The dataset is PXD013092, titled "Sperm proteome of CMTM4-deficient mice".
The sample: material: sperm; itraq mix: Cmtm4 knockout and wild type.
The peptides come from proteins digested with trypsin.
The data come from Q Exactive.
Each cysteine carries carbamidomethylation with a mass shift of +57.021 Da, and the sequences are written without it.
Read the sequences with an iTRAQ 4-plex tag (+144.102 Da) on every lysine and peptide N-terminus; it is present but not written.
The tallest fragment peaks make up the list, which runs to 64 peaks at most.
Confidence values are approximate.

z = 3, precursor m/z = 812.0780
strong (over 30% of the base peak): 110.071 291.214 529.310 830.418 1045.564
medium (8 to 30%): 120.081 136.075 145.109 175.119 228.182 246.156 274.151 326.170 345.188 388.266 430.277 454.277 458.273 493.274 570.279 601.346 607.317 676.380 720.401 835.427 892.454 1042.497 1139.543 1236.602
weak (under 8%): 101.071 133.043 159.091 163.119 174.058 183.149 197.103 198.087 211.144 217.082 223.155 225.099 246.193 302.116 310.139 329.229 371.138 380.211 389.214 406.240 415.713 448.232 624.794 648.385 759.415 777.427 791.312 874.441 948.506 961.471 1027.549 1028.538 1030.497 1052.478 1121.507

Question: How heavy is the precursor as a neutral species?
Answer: 2433.212 Da, found by subtracting 1.00728 from the m/z and multiplying the difference by 3.

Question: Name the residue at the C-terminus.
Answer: Lysine, written K.

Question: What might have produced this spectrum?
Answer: EAIAFTDCSHLPLDLNSDK 99%

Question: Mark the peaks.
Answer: {"110.071": "Imm-H", "120.081": "Imm-F", "133.043": "Imm-C(cam)", "145.109": "tag ion", "183.149": "LP-CO internal", "197.103": "SH-CO internal", "211.144": "LP internal", "217.082": "TD internal", "225.099": "SH internal", "246.156": "a_1", "274.151": "b_1", "291.214": "y_1", "326.170": "PLD internal", "345.188": "b_2", "389.214": "y_2-NH3", "406.240": "y_2", "430.277": "a_3", "458.273": "b_3", "493.274": "y_3", "529.310": "b_4", "607.317": "y_4", "648.385": "a_5", "676.380": "b_5", "720.401": "y_5", "759.415": "b_6-H2O", "777.427": "b_6", "835.427": "y_6", "874.441": "b_7-H2O", "892.454": "b_7", "948.506": "y_7", "1027.549": "y_8-H2O", "1028.538": "y_8-NH3", "1045.564": "y_8", "1052.478": "b_8", "1121.507": "b_9-H2O"}

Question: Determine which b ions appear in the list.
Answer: b1, b2, b3, b4, b5, b6, b7 and b8.

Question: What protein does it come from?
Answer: Nuclear pore membrane glycoprotein 210-like (Nup210l, Q9D2F7), residues 575 to 593.